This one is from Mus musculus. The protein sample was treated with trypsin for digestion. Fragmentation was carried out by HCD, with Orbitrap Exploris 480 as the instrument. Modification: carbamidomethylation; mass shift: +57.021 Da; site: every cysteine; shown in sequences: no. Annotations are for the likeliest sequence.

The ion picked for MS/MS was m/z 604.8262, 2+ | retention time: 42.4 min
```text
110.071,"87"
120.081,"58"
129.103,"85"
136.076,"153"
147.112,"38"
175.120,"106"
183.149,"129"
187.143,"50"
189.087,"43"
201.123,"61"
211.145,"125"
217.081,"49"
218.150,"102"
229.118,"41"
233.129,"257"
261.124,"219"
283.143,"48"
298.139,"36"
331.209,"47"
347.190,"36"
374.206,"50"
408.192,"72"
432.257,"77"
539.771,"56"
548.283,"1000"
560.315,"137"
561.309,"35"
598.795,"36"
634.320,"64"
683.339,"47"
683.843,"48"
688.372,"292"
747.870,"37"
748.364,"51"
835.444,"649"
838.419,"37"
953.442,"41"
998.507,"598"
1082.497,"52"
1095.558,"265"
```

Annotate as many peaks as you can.
y1+ 175.120 | y3+ 331.209 | y4+ 432.257 | y5+ 560.315 | y6+ 688.372 | y7+ 835.444 | y8+ 998.507 | y9+ 1095.558 | y9++ 548.283 | b2+ 211.145 | b3+ 374.206 | y9-NH3++ 539.771 | a2+ 183.149 | internal PY-CO 233.129 | internal PY 261.124 | internal PYF 408.192 | Imm-F 120.081 | Imm-Y 136.076

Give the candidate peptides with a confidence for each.
1. IPYFQQTGVR - 0.99

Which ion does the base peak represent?
m/z 548.283 represents y9++, namely the last 9 residues (PYFQQTGVR), charge 2+.

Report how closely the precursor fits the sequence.
Referenced to the computed m/z of 604.8248, the error is +2.4 ppm.